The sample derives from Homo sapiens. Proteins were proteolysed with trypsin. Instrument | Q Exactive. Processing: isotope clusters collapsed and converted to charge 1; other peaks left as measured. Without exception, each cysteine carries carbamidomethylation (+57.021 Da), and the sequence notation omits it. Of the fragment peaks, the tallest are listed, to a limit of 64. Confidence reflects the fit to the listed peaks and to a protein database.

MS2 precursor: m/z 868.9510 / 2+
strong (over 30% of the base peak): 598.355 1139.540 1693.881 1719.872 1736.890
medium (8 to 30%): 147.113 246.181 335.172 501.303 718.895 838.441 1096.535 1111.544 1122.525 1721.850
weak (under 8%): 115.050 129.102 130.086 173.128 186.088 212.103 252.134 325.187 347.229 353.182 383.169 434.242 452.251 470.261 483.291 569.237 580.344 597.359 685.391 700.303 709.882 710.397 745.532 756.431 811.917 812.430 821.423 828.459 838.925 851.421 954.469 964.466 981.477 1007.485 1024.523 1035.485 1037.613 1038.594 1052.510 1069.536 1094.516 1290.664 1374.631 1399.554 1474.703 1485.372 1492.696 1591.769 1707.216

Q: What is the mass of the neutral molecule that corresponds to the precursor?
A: M = (m/z − 1.00728) × 2 = 1735.887 Da.

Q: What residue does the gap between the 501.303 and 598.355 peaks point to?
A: Gap: 97.052 | Match: proline (P) | Residue mass: 97.053

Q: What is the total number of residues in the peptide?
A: A total of 18 residues.

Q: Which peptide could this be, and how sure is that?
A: [Carbamyl]-AADGGERPLAASPPGTVK
Match confidence: strong

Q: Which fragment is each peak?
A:
115.050	b_1
129.102	y_1-H2O
130.086	y_1-NH3
147.113	y_1
186.088	b_2
246.181	y_2
252.134	internal-PPG
347.229	y_3
353.182	internal-ASPP
452.251	internal-PPGTV
483.291	y_5-H2O
501.303	y_5
580.344	y_6-H2O
597.359	y_12^2+
598.355	y_6
685.391	y_7
700.303	b_7
709.882	y_15-H2O^2+
718.895	y_15^2+
756.431	y_8
811.917	y_17^2+
964.466	b_10-NH3
981.477	b_10
1024.523	a_11
1035.485	b_11-NH3
1037.613	y_11
1052.510	b_11
1111.544	a_12
1122.525	b_12-NH3
1139.540	b_12
1474.703	b_16-NH3
1736.890	precursor

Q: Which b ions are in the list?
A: b1, b2, b7, b10, b11 and b12.

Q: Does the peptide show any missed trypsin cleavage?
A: No missed sites.